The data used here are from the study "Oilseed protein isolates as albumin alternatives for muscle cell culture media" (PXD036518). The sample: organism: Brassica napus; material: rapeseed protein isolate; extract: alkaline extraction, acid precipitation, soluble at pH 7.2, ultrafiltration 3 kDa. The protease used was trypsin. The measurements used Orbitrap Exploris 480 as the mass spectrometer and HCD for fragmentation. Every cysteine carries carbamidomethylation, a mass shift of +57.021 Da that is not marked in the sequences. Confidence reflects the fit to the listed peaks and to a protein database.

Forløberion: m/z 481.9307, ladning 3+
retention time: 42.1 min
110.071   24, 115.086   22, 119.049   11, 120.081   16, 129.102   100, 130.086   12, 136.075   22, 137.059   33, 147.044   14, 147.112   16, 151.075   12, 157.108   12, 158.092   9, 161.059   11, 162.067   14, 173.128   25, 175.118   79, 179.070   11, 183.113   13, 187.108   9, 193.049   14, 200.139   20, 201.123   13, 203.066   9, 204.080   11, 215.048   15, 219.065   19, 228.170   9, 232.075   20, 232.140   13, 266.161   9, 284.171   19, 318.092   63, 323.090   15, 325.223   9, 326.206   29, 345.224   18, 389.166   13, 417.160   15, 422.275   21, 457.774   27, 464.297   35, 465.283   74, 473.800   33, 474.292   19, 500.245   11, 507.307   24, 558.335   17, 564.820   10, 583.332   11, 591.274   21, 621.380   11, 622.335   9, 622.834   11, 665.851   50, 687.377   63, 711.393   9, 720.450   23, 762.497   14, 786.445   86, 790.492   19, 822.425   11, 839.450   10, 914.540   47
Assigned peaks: 786.445 = y7; 175.118 = y1; 687.377 = y6; 318.092 = int. SDD; 665.851 = y12^2+; 914.540 = y8; 457.774 = y8^2+; 173.128 = a2; 507.307 = y9^2+; 345.224 = y3; 558.335 = y5; 417.160 = int. SDDV; 232.140 = y2; 183.113 = b2-H2O; 201.123 = b2; 157.108 = y1-H2O; 622.834 = y11^2+ isotope; 564.820 = y10^2+; 158.092 = y1-NH3; 622.335 = y11^2+
Likeliest peptide: ISDDVKVENVLGR
Probability correct: 99%
Calculated mass: 1442.7729 Da
Mass error: -1.8 ppm
Bonds covered: 11 of 12
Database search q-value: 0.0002
Order taken from the database: N9-V10